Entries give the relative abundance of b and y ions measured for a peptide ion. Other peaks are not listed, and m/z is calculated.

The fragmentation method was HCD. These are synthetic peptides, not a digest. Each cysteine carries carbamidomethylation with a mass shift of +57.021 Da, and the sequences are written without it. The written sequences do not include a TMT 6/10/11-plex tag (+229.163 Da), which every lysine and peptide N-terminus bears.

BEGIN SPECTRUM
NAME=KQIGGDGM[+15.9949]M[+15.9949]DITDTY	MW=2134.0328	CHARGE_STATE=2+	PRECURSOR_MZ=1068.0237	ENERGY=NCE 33
182.081   7 y(1); 283.129   18 y(2); 499.203   4 y(4); 557.835   7 b(7)^2
587.428   23 b(1); 631.352   14 b(8)^2; 704.870   9 b(9)^2; 715.487   25 b(2)
762.384   100 b(10)^2; 818.926   32 b(11)^2; 869.449   14 b(12)^2; 926.963   34 b(13)^2
942.614   5 b(5); 977.487   7 b(14)^2; 1057.641   46 b(6); 1114.662   5 b(7)
1261.698   4 b(8)
END SPECTRUM

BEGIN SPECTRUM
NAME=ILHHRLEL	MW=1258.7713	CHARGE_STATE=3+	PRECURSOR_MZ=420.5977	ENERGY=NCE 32
132.102   9 y(1); 261.145   1 y(2); 297.202   8 b(3)^2; 334.198   38 y(5)^2
343.254   60 b(1); 365.732   3 b(4)^2; 402.727   10 y(6)^2; 443.782   14 b(5)^2
456.338   100 b(2); 459.269   3 y(7)^2; 500.324   3 b(6)^2; 530.330   24 y(4)
564.846   15 b(7)^2; 593.397   24 b(3); 667.389   59 y(5); 730.456   1 b(4)
804.448   7 y(6); 917.532   1 y(7)
END SPECTRUM

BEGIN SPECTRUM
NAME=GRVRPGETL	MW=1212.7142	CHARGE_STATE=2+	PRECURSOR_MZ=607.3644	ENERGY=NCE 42
132.102   22 y(1); 233.150   52 y(2); 287.192   15 b(1); 349.735   39 b(4)^2
398.261   10 b(5)^2; 419.214   5 y(4); 426.772   16 b(6)^2; 443.293   23 b(2)
491.293   100 b(7)^2; 516.266   62 y(5); 541.817   58 b(8)^2; 672.367   14 y(6)
698.462   9 b(4); 771.436   34 y(7)
END SPECTRUM

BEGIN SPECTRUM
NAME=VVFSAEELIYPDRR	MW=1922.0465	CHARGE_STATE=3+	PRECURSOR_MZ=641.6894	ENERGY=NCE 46
166.114   63 y(2)^2; 175.119   100 y(1); 272.154   9 y(4)^2; 329.239   63 b(1)
331.220   29 y(2); 353.685   7 y(5)^2; 410.227   2 y(6)^2; 428.307   69 b(2)
446.247   1 y(3); 466.769   4 y(7)^2; 531.291   2 y(8)^2; 543.300   6 y(4)
575.375   41 b(3); 662.407   48 b(4); 674.846   1 y(11)^2; 706.363   3 y(5)
733.445   37 b(5); 797.915   1 y(13)^2; 819.447   2 y(6); 862.487   36 b(6)
991.530   24 b(7); 1104.614   4 b(8)
END SPECTRUM

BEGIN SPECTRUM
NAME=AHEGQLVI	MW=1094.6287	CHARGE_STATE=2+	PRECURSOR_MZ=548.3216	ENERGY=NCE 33
132.102   1 y(1); 231.170   4 y(2); 312.669   2 b(4)^2; 376.698   100 b(5)^2
433.240   56 b(6)^2; 438.266   4 b(2); 482.774   7 b(7)^2; 567.309   2 b(3)
624.330   4 b(4); 752.389   12 b(5); 865.473   6 b(6)
END SPECTRUM

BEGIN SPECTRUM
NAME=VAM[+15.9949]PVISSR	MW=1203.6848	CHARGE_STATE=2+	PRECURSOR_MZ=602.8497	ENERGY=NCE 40
175.119   100 y(1); 262.151   21 y(2); 329.239   92 b(1); 349.183   17 y(3)
400.276   88 b(2); 462.267   13 y(4); 547.311   48 b(3); 561.336   6 y(5)
658.388   67 y(6); 743.432   13 b(5)
END SPECTRUM

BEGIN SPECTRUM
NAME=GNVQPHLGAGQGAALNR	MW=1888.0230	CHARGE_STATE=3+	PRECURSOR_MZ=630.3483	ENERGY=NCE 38
175.119   9 y(1); 287.192   1 b(1); 289.162   2 y(2); 401.235   26 b(2)
402.246   5 y(3); 431.740   51 b(6)^2; 473.283   3 y(4); 488.282   7 b(7)^2
500.303   32 b(3); 516.793   15 b(8)^2; 544.320   2 y(5); 552.312   5 b(9)^2
580.822   3 b(10)^2; 582.815   4 y(12)^2; 601.342   11 y(6); 628.362   100 b(4)
631.342   5 y(13)^2; 644.852   2 b(11)^2; 673.362   3 b(12)^2; 708.881   4 b(13)^2
725.414   2 b(5); 729.400   3 y(7); 744.399   3 b(14)^2; 744.905   2 y(15)^2
786.422   14 y(8); 857.459   8 y(9); 862.473   3 b(6); 914.480   50 y(10)
1027.564   22 y(11); 1164.623   3 y(12); 1261.676   3 y(13)
END SPECTRUM

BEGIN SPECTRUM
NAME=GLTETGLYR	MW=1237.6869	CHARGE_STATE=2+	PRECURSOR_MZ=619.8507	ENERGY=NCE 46
175.119   100 y(1); 287.192   50 b(1); 338.182   15 y(2); 400.276   46 b(2)
451.266   4 y(3); 501.323   50 b(3); 508.288   11 y(4); 609.336   29 y(5)
630.366   53 b(4); 731.414   37 b(5); 738.378   6 y(6); 788.435   60 b(6)
839.426   7 y(7); 901.519   4 b(7); 952.510   3 y(8)
END SPECTRUM

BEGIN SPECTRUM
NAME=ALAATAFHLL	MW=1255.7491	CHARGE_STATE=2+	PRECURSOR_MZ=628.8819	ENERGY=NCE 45
245.186   2 y(2); 301.207   38 b(1); 382.245   5 y(3); 414.291   51 b(2)
485.328   67 b(3); 529.313   4 y(4); 556.366   75 b(4); 657.413   100 b(5)
728.450   89 b(6); 875.519   19 b(7)
END SPECTRUM

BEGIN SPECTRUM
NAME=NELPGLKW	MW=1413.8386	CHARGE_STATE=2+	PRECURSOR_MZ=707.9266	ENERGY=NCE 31
344.213   15 b(1); 415.260   1 y(5)^2; 473.256   69 b(2); 562.355   17 y(2)
586.340   80 b(3); 605.882   51 b(7)^2; 675.439   5 y(3); 683.393   4 b(4)
732.461   7 y(4); 740.414   5 b(5); 829.513   100 y(5); 853.498   9 b(6)
942.597   19 y(6); 1071.640   8 y(7)
END SPECTRUM

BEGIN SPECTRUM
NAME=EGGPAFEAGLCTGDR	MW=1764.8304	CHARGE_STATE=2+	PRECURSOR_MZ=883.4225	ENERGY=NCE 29
175.119   100 y(1); 347.167   8 y(3); 359.213   78 b(1); 416.234   20 b(2)
473.256   38 b(3); 641.346   11 b(5); 778.351   20 y(7); 788.414   39 b(6)
849.388   60 y(8); 917.457   64 b(7); 978.431   25 y(9); 988.494   27 b(8)
1045.515   26 b(9); 1125.499   20 y(10); 1158.599   32 b(10); 1293.589   33 y(12)
1350.611   19 y(13); 1407.632   85 y(14); 1419.678   8 b(12); 1591.726   80 b(14)
END SPECTRUM

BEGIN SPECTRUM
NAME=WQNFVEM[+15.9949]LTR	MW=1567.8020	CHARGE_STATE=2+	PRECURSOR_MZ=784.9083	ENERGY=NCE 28
175.119   76 y(1); 276.167   12 y(2); 416.250   100 b(1); 536.286   46 y(4)
544.308   44 b(2); 658.351   26 b(3); 665.329   9 y(5); 764.397   25 y(6)
805.419   33 b(4); 904.488   31 b(5); 911.466   6 y(7); 1025.508   11 y(8)
1033.530   47 b(6); 1153.567   15 y(9); 1293.650   5 b(8); 1394.698   9 b(9)
END SPECTRUM